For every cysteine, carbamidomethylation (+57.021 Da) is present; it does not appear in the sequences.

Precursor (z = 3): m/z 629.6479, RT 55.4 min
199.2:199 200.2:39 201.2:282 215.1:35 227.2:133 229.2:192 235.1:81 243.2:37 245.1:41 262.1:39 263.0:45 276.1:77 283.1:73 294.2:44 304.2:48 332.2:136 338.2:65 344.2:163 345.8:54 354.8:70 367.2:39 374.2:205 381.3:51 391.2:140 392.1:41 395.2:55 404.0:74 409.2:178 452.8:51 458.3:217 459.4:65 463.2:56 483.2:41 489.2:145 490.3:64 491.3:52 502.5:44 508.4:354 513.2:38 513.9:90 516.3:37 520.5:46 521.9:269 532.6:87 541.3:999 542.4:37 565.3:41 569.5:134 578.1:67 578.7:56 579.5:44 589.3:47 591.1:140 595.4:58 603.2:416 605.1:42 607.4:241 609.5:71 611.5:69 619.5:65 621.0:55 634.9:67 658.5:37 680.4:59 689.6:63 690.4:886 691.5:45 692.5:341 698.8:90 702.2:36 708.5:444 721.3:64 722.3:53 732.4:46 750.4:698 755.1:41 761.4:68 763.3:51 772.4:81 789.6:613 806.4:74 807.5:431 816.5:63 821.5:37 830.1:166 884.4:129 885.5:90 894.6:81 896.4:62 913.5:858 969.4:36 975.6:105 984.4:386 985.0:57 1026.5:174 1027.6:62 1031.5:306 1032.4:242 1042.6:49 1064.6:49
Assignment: VEDFQIEGYNPHPTIK 99%
PTMs: none
Formula: C86H127N21O27
Monoisotopic mass: 1885.9210 Da
Mass error: +0.4 ppm
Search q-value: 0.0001
Protein: Thymidylate synthase (Tyms, P07607)
Species: Mus musculus
Residues whose order the peaks leave open: P13-K16
Interpreted peaks:
a2 201.2
b2 229.2
y2-NH3 243.2
b3 344.2
y4 458.3
y4 isotope 459.4
y9^2+ 513.9
b9^2+ 541.3
y10-H2O^2+ 569.5
y5 595.4
y11^2+ 634.9
y6 692.5
y12^2+ 698.8
b6 732.4
y13^2+ 772.4
y7 806.4
y14^2+ 830.1
y15^2+ 894.6
y8 969.4
y9 1026.5
y9 isotope 1027.6

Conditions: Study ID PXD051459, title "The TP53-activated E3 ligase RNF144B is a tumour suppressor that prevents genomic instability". Sample species: Mus musculus. Recorded for this sample: material: oncogene-expressing (E1A, HRas G12V) mouse embryonic fibroblasts; genotype: control shRNA (Renilla); medium: DMEM with 10% FBS. Peptides were produced with trypsin as the protease. Note that the data were acquired on Orbitrap Eclipse with HCD fragmentation. Low-resolution MS/MS; allow 0.5 m/z on fragment masses.